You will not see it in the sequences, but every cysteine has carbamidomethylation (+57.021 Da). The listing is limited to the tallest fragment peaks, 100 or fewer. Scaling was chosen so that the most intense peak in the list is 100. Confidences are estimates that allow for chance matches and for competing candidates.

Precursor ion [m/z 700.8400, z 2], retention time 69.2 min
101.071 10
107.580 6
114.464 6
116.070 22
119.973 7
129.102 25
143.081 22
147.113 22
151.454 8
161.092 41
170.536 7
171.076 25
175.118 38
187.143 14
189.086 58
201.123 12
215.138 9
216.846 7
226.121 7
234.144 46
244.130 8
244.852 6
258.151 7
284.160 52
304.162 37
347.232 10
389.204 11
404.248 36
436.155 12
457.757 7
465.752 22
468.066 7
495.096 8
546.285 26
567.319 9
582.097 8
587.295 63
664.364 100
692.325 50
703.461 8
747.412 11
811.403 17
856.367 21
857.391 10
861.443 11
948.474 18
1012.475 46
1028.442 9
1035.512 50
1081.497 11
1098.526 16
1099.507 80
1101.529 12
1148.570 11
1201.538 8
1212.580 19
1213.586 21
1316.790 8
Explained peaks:
147.113	y1
234.144	y2
347.232	y3
404.248	y4
567.319	y5
664.364	y6
811.403	y7
1012.475	y9
1099.507	y10
1212.580	y11
189.086	b2
389.204	b4
129.102	y1-H2O
861.443	y8-CH4SO
948.474	y9-CH4SO
1035.512	y10-CH4SO
1081.497	y10-H2O
171.076	b2-H2O
284.160	b3-H2O
161.092	a2
692.325	precursor-NH3^2
187.143	int(TL-CO)
201.123	int(LS)
215.138	int(TL)
1213.586	y11 iso1
First choice: STLSSNM[Oxidation]PYGLSK, secure
Formula: C59H97N15O22S
Theoretical neutral mass: 1399.6653 Da
Share of listed intensity explained: 63%
Backbone bonds with an ion: 10 of 12
Taxon: Homo sapiens
Observed mass: 1399.665 Da
Residues the ladder does not order: S1-T2, S5-N6

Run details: Origin (species): Homo sapiens. Digestion of the proteins employed trypsin. Precursors were fragmented using HCD.